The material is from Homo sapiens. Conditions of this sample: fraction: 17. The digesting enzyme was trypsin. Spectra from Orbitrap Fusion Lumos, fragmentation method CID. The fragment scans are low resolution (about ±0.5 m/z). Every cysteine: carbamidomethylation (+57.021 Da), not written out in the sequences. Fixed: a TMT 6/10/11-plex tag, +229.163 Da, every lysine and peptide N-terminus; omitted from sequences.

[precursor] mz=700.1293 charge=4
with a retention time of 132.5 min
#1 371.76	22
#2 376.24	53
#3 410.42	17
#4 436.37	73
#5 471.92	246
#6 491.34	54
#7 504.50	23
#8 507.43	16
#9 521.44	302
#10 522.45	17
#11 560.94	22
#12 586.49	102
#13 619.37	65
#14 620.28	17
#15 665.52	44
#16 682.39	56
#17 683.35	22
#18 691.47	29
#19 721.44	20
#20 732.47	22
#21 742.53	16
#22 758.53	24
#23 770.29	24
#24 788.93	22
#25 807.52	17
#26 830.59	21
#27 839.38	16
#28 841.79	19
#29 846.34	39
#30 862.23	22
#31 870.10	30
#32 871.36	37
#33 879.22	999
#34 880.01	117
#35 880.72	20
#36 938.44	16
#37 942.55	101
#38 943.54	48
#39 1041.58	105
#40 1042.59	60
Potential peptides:
1. IVNGEEAVPGSWPWQVSLQDK, confident, 99%
Modified residues: only the fixed ones
Formula: C122[13C]8H199N29[15N]2O37
Mass error: +1.0 ppm
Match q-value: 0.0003
Fragment ions: 376.24 is y1 +K | 491.34 is y2 +D | 619.37 is y3 +Q | 732.47 is y4 +L | 665.52 is y9++ | 758.53 is y10++ +W | 830.59 is y12++ +GS | 879.22 is y13++ +P | 871.36 is b6 | 942.55 is b7 +A | 471.92 is b7++ | 1041.58 is b8 +V | 521.44 is b8++ | 620.28 is y3 iso1 | 943.54 is b7 iso1 | 1042.59 is b8 iso1